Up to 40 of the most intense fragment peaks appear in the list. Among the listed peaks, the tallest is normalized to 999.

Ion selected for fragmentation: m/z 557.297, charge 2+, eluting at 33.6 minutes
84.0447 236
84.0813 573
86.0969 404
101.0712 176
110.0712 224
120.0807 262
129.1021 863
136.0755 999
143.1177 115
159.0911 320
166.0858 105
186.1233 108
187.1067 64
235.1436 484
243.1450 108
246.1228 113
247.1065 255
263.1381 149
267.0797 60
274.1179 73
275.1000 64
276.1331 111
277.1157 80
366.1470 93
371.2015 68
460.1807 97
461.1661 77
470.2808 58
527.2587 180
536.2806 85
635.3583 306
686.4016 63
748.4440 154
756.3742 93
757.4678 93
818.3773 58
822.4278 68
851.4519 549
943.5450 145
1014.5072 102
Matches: {"VYCIGQRKF": 0.99}
Mods: none
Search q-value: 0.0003
From protein: SH2/SH3 adapter protein NCK1 (NCK1, P16333)
Order not fixed by the main ion series: G5-K8
Fragment assignments:
84.0447 236 imm. Q-NH3
84.0813 573 imm. K-NH3
86.0969 404 imm. L/I
101.0712 176 imm. Q
110.0712 224 ?
120.0807 262 imm. F
129.1021 863 ?
136.0755 999 imm. Y
143.1177 115 ?
159.0911 320 ?
166.0858 105 y1
186.1233 108 ?
187.1067 64 ?
235.1436 484 a2
243.1450 108 ?
246.1228 113 ?
247.1065 255 ?
263.1381 149 b2
267.0797 60 internal YC
274.1179 73 ?
275.1000 64 ?
276.1331 111 ?
277.1157 80 ?
366.1470 93 b3
371.2015 68 ?
460.1807 97 ?
461.1661 77 ?
470.2808 58 internal GQRK
527.2587 180 ?
536.2806 85 ?
635.3583 306 y5
686.4016 63 ?
748.4440 154 y6
756.3742 93 ?
757.4678 93 ?
818.3773 58 ?
822.4278 68 ?
851.4519 549 y7
943.5450 145 ?
1014.5072 102 y8

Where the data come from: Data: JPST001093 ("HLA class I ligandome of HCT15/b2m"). The sample was obtained from Homo sapiens. No protease was added before measurement. Mass spectrometer: Q Exactive.